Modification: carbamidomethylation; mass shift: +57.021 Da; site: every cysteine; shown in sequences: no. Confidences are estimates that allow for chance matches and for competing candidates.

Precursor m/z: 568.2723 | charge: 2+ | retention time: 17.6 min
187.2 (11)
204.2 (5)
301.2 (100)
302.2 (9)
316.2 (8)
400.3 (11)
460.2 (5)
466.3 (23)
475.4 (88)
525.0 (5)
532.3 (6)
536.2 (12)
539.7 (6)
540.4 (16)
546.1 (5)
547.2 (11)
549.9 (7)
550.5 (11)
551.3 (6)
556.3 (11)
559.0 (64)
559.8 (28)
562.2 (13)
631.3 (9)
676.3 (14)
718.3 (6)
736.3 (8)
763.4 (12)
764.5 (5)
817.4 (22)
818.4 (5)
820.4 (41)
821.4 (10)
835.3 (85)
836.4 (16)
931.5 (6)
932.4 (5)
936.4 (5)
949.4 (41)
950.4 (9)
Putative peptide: SVEGSEM[Oxidation]VPGK
How sure: almost certain
Close rivals: none
Modified residues: oxidation on M7
Formula: C46H78N12O19S
Monoisotopic mass: 1134.5227 Da
Mass error: +6.5 ppm
Intensity explained: 80%
Backbone bonds with an ion: 9 of 10
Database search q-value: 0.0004
Neutral mass: 1134.530 Da
Fragment annotation: y2 204.2, y3 301.2, y4 400.3, y5 547.2, y6 676.3, y7 763.4, y8 820.4, y9 949.4, y9++ 475.4, y10++ 525.0, b2 187.2, b3 316.2, b5 460.2, b7 736.3, b8 835.3, y9-H2O 931.5, y9-H2O++ 466.3, b7-H2O 718.3, b8-H2O 817.4, parent-H2O++ 559.0, y7 isotope 764.5, b8-H2O isotope 818.4, y8 isotope 821.4, b8 isotope 836.4, y9 isotope 950.4

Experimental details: Sample details: run type: standard; material: synthetic tryptic peptide pool. Instrument = Orbitrap Fusion ETD; fragmentation = CID. Low-resolution MS/MS; allow 0.5 m/z on fragment masses. The peptides are synthetic standards.